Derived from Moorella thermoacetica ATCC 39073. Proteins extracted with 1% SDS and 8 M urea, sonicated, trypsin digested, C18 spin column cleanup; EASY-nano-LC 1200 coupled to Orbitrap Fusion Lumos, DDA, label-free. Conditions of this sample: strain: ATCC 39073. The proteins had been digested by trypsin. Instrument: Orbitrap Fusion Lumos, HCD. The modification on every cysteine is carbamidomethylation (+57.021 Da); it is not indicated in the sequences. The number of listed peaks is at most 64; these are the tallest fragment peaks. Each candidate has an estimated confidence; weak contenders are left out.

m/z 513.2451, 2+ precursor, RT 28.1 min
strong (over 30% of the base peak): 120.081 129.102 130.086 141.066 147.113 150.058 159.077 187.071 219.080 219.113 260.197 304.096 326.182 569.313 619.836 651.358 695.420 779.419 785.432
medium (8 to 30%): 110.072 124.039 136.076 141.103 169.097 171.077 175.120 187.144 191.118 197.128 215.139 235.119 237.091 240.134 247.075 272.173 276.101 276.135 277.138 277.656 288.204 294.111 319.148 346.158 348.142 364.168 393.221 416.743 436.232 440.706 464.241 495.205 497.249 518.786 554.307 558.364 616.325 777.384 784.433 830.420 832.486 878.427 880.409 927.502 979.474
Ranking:
  DMGAPHLER | good
Mods: none; Molecular formula: C42H68N14O14S; Precursor mass error: -0.4 ppm; Explained intensity: 27%; Backbone bonds with an ion: 5 of 8; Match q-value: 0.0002; Precursor neutral mass: 1024.476 Da; Order not shown by the fragments: D1-M2, H6-E8
Explained peaks: 175.120 y(1); 554.307 y(4); 277.656 y(4)^2; 651.358 y(5); 326.182 y(5)^2; 779.419 y(7); 247.075 b(2); 304.096 b(3); 219.080 a(2); 276.101 a(3); 110.072 imm(H)